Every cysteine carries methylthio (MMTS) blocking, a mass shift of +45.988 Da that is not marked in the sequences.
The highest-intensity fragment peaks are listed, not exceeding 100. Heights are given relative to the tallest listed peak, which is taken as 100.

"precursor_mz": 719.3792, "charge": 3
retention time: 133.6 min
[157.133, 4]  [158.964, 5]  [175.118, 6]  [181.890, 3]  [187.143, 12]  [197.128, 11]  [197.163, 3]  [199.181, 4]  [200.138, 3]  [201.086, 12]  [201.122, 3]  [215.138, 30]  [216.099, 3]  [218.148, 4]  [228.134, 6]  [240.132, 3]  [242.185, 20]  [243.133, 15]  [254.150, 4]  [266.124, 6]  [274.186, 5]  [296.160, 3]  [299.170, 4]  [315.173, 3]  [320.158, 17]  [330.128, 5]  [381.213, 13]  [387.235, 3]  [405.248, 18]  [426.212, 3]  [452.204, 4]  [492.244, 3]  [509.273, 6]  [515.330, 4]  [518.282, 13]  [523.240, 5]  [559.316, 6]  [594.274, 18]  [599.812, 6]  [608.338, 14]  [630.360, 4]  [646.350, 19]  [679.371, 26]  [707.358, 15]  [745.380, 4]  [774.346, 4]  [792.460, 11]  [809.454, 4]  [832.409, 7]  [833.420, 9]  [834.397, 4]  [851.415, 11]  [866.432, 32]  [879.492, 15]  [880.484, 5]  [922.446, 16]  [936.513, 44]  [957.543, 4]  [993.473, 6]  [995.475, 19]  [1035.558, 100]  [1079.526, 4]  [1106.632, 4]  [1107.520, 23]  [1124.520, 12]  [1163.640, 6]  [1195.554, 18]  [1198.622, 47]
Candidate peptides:
#1 AGHWAAISGAAGGLGSLAVQYAK - very strong, 99%
Modifications: none; Molecular formula: C97H150N28O28; Mass error: -0.8 ppm; Backbone bonds with an ion: 18 of 22; From protein: Alcohol dehydrogenase 2 (ADH2, P00331); Position in protein: 170-192; Measured neutral mass: 2155.116 Da
Annotation: 200.138 (y2-H2O); 201.122 (y2-NH3); 216.099 (int(SGA)); 218.148 (y2); 228.134 (int(GGL)); 266.124 (b3); 296.160 (y5-NH3++); 299.170 (int(AVQ)); 381.213 (y3); 426.212 (b9++); 452.204 (b4); 492.244 (y4-NH3); 509.273 (y4); 523.240 (b5); 594.274 (b6); 608.338 (y5); 679.371 (y6); 707.358 (b7); 792.460 (y7); 851.415 (b9); 879.492 (y8); 922.446 (b10); 936.513 (y9); 993.473 (b11); 1106.632 (y11); 1107.520 (b13); 1163.640 (y12)

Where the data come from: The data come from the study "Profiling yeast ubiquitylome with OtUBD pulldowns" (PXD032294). Source organism: Saccharomyces cerevisiae. Conditions of this sample: material: whole cell lysate, affinity pulldown eluate; medium: YPD; time: mid-exponential phase. Peptides were produced with trypsin as the protease. MS/MS acquired on Q Exactive.